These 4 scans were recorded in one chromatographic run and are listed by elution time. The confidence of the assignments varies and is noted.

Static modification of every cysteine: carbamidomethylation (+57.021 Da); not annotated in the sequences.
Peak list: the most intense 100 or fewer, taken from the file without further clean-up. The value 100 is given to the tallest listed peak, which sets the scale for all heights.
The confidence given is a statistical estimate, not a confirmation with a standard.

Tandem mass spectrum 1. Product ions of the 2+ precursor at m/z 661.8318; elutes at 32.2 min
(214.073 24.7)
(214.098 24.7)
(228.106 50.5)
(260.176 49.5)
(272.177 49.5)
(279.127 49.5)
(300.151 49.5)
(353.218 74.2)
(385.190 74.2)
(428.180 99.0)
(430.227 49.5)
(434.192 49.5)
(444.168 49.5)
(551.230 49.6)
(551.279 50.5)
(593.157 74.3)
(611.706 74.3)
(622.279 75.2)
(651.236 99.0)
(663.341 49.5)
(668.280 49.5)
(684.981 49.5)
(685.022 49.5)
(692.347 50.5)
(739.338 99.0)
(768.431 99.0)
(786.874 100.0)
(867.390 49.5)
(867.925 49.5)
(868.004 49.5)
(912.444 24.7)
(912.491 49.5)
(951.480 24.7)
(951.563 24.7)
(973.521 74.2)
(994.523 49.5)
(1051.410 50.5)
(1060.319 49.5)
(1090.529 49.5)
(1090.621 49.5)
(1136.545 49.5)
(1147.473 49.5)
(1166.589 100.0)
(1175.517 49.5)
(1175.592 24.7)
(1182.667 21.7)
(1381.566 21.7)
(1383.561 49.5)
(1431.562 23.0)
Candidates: {"RDQVAEHGTGPR": 0.70}
Labelled peaks: y11 at 1166.589; y2 at 272.177; y4 at 430.227

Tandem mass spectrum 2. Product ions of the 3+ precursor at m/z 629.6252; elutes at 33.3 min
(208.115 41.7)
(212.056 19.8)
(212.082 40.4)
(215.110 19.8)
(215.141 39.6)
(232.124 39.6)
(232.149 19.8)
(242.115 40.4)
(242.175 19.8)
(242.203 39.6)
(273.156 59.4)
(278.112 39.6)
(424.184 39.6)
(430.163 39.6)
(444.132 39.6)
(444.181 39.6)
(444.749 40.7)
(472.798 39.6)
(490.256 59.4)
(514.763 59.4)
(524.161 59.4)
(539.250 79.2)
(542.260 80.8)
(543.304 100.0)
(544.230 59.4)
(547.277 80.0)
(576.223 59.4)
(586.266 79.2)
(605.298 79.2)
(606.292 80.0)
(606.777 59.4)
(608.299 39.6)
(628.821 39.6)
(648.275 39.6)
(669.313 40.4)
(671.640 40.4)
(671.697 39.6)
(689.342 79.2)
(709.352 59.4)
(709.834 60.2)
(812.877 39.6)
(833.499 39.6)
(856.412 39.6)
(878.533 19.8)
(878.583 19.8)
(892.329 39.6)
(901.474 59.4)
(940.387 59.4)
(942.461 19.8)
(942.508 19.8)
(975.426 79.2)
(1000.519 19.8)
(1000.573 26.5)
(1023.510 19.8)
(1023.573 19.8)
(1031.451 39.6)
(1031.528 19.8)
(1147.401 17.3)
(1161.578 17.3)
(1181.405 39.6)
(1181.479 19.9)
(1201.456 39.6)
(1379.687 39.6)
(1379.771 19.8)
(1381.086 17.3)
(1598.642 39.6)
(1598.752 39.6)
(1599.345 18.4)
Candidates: unidentified

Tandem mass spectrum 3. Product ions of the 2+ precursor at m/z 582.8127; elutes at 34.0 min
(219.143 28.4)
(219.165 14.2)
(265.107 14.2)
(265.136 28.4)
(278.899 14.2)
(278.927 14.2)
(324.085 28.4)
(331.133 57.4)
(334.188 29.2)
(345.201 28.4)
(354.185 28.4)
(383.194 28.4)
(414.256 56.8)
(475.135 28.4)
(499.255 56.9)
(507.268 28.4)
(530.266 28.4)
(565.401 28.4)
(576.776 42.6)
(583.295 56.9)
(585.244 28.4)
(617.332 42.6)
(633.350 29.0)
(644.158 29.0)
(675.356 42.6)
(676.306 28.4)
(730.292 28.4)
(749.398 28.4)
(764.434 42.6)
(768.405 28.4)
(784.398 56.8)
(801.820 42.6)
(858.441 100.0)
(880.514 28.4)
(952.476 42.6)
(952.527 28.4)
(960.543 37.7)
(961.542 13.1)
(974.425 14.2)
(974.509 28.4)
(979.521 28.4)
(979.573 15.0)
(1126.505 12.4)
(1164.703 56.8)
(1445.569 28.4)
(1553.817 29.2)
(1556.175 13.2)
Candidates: no reliable match

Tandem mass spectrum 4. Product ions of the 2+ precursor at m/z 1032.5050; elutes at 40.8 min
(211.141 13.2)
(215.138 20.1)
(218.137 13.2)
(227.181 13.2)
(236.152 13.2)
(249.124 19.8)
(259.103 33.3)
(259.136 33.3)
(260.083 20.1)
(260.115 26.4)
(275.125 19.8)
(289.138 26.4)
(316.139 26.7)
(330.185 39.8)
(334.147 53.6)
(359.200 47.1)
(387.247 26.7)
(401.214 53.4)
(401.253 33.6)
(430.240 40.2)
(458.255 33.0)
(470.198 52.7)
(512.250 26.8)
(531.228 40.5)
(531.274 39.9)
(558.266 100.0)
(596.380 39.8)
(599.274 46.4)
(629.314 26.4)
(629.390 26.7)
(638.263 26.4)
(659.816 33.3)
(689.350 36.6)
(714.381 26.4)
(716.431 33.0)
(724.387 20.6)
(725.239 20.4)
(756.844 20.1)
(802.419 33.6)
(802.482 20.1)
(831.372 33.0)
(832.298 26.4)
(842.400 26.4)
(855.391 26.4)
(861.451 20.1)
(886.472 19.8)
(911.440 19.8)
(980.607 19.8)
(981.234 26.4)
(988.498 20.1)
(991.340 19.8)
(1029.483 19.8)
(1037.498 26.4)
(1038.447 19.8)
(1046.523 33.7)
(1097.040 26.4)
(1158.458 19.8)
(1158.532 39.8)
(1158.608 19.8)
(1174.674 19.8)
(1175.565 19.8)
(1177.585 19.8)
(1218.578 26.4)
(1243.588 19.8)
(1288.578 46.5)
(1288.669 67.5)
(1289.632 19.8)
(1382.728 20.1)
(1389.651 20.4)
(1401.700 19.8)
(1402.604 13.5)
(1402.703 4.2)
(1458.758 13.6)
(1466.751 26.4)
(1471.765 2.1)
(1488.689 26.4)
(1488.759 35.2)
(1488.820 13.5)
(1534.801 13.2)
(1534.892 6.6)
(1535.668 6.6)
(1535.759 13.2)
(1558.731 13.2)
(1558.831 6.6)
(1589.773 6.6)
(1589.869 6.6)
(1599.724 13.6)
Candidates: {"EFGIESLLEEDLGNELEK": 0.90}
Theoretical neutral mass: 2062.9946 Da
Precursor error: +0.4 ppm
Explained intensity: 26%
Backbone bonds with an ion: 8 of 17
Stretches of unproven order: E1-G3, I4-E5, E10-D11, G13-K18
Labelled peaks: b5-H2O at 558.266; y11 at 1288.669; b3 at 334.147; y10-NH3 at 1158.532; y6 at 689.350; y13 at 1488.759; y9 at 1046.523; y7 at 802.419; b2-H2O at 259.103; y2-NH3 at 259.136; b3-H2O at 316.139; y10 at 1175.565; a2 at 249.124; y9-NH3 at 1029.483; y12 at 1401.700; y14-H2O at 1599.724; y12 isotope at 1402.703; y13-NH3 at 1471.765

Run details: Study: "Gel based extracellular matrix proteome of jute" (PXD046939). Species: Corchorus olitorius. The study builds a reference extracellular matrix (cell wall) proteome of jute seedlings, the stem-rot-susceptible cultivar O-4. The ECM fraction was purified by mechanical disruption and CaCl2 extraction, checked for purity against crude extract and supernatants on 1-D gels, and gel bands of the enriched fraction were identified by LC-MS/MS in three biological replicates. Protease used: trypsin. Tandem mass spectra were obtained on TripleTOF 6600.